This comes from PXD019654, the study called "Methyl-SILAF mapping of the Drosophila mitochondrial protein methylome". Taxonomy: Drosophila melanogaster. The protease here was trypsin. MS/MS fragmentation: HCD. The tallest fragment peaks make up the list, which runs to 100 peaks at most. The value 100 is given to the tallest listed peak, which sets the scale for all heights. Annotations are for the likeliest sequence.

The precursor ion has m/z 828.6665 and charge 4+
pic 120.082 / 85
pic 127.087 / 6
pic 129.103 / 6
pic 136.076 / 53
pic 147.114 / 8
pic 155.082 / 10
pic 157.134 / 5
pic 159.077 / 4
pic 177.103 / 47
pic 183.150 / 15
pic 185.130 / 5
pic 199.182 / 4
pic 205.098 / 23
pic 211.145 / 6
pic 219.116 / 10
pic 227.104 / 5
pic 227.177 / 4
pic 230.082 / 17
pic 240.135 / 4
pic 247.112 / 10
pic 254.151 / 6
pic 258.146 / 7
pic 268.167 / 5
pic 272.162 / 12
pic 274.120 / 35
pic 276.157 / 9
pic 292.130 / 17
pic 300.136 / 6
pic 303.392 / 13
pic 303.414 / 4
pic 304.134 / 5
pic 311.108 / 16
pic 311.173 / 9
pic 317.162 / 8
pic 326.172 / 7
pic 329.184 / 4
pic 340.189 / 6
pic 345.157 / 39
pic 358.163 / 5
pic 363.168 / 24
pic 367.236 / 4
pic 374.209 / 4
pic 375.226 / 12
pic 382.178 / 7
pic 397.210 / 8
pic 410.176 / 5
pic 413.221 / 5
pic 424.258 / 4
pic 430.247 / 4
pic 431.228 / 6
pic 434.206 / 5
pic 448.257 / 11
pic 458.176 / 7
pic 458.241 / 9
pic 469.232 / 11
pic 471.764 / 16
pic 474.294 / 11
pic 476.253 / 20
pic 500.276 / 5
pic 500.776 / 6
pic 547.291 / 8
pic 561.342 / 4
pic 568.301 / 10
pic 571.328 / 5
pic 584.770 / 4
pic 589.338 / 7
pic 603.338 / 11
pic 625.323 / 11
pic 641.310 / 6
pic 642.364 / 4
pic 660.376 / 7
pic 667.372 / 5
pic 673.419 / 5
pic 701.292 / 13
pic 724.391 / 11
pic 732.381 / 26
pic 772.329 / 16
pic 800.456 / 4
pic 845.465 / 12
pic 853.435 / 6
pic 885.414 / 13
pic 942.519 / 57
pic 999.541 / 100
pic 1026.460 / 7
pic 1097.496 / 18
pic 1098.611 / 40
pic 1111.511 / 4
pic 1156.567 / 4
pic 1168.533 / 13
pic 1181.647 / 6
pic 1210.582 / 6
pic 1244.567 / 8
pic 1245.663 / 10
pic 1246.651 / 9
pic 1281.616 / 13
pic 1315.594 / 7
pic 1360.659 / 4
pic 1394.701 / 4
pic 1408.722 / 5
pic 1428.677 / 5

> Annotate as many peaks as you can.
147.11: y1 +K
276.16: y2 +E
375.23: y3 +V
474.29: y4 +V
603.34: y5 +E
732.38: y6 +E
845.47: y7 +I
942.52: y8 +P
471.76: y8^2+
999.54: y9 +G
500.28: y9^2+
1098.61: y10 +V
1408.72: y12 +YM(ox)
205.10: b2 +GF
292.13: b3 +S
363.17: b4 +A
476.25: b5 +I
589.34: b6 +L
660.38: b7 +A
1360.66: b13
129.10: y1-H2O
258.15: y2-H2O
1181.65: y11-CH4SO
274.12: b3-H2O
345.16: b4-H2O
458.24: b5-H2O
571.33: b6-H2O
642.36: b7-H2O
177.10: a2
448.26: a5
561.34: a6
127.09: internal GP-CO
155.08: internal GP
157.13: internal AI-CO
159.08: internal SA
183.15: internal LP-CO
185.13: internal AI
199.18: internal IL-CO
211.15: internal LP
219.12: internal M(ox)V-CO
227.10: internal PE
227.18: internal IL
247.11: internal M(ox)V
254.15: internal VGP
268.17: internal GPI
272.16: internal SAI
304.13: internal M(ox)VG
311.11: internal YM(ox)
326.17: internal PEV
340.19: internal LPE
358.16: internal EEV
367.24: internal VGPI
382.18: internal AFY
397.21: internal PEVA
410.18: internal YM(ox)V
458.18: internal FYM(ox)
469.23: internal PIEE
568.30: internal PIEEV
667.37: internal PIEEVV
120.08: imm(F)
136.08: imm(Y)
500.78: y9^2+ isotope

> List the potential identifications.
GFSAILAGDYDHLPEVAFYM(ox)VGPIEEVVEK (confidence 99%)

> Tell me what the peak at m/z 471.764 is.
m/z 471.764 corresponds to y8^2+, i.e. the last 8 residues (PIEEVVEK), charge 2+.

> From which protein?
ATP synthase subunit beta, mitochondrial (ATPsynbeta, Q05825), residues 467 to 496; the same sequence is also encoded elsewhere (other genes: 1).

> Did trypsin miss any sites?
No, none.

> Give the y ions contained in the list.
y1, y2, y3, y4, y5, y6, y7, y8, y9, y10 and y12.